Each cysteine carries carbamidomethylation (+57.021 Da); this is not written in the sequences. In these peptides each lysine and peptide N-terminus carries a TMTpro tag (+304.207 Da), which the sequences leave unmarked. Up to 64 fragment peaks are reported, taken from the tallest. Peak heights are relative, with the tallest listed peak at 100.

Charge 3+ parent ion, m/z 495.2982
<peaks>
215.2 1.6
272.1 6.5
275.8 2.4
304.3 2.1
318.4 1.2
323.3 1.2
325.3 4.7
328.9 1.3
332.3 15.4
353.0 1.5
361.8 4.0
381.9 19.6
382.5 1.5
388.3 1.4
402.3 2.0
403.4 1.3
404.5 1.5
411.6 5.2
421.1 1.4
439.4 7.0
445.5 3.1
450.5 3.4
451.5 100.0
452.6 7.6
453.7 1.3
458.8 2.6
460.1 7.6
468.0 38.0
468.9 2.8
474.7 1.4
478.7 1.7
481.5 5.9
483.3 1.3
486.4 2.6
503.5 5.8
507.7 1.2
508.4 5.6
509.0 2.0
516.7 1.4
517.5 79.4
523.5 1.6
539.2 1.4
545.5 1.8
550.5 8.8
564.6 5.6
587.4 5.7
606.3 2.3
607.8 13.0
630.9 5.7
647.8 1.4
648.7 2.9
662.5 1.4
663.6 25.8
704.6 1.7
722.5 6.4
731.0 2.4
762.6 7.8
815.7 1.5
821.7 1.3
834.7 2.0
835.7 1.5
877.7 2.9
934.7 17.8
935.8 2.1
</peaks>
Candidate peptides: {"QMVVDGVK": "very strong"}
PTMs: only the fixed ones; Formula: C53[13C]14H116N12[15N]4O18S; Calculated monoisotopic mass: 1482.8725 Da; Share of listed intensity explained: 76%; Bond coverage: 6 of 7; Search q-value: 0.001; Species: Mus musculus; Cleavage: one end was not made by the enzyme
Marked peaks: 451.5 y1 | 550.5 y2 | 607.8 y3 | 304.3 y3++ | 722.5 y4 | 361.8 y4++ | 411.6 y5++ | 564.6 b2 | 663.6 b3 | 332.3 b3++ | 762.6 b4 | 381.9 b4++ | 877.7 b5 | 439.4 b5++ | 934.7 b6 | 468.0 b6++ | 517.5 b7++ | 452.6 y1 iso1 | 935.8 b6 iso1

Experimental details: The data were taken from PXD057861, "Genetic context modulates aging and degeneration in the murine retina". Organism(s): Mus musculus. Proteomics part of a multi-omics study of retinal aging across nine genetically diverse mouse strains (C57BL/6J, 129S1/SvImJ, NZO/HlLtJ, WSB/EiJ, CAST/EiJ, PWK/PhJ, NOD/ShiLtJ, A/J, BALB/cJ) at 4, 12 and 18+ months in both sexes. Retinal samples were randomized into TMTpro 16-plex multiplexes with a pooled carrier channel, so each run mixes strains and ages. Sample details: material: retina; mixed conditions: nine mouse strains at 4, 12 and 18 months, both sexes, plus pooled carrier channel. Enzyme used for proteolysis: trypsin. The instrument was Orbitrap Eclipse, and the fragmentation method was CID. Low-resolution MS/MS; allow 0.5 m/z on fragment masses.